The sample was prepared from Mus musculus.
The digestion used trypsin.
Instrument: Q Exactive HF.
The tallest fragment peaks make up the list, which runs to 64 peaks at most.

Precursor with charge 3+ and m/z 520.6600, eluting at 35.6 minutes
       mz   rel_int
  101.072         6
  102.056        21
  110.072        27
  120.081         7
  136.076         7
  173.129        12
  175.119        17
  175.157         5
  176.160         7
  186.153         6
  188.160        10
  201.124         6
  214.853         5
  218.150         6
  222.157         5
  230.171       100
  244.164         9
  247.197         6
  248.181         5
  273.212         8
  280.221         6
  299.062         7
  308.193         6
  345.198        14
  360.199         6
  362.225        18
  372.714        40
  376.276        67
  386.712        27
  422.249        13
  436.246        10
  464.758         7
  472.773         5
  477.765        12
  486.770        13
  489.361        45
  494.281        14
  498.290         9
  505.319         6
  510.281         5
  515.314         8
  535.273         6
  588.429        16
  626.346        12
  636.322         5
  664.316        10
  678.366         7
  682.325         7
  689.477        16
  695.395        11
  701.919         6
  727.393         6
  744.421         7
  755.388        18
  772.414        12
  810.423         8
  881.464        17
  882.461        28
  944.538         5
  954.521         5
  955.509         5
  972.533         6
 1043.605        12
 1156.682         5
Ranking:
* [+229.1629]-REQEVTVLK[+229.1629] [99%]
Chemical formula: C63[13C]8H124N16[15N]2O20 | Error: +8.5 ppm | Backbone bonds with an ion: 6 of 8 | Order not shown by the fragments: R1-E2, Q3-E4
Ion assignments: immonium Q 101.072, immonium E 102.056, intact tag 230.171, y1+ 376.276, b4++ 386.712, b5++ 436.246, b6-H2O++ 477.765, b6++ 486.770, y2+ 489.361, b2-NH3+ 498.290, b2+ 515.314, y3+ 588.429, b3-NH3+ 626.346, y4+ 689.477, a4+ 744.421, b4-NH3+ 755.388, b4+ 772.414, a6+ 944.538, b6-H2O+ 954.521, b6-NH3+ 955.509, b6+ 972.533, y8-H2O+ 1156.682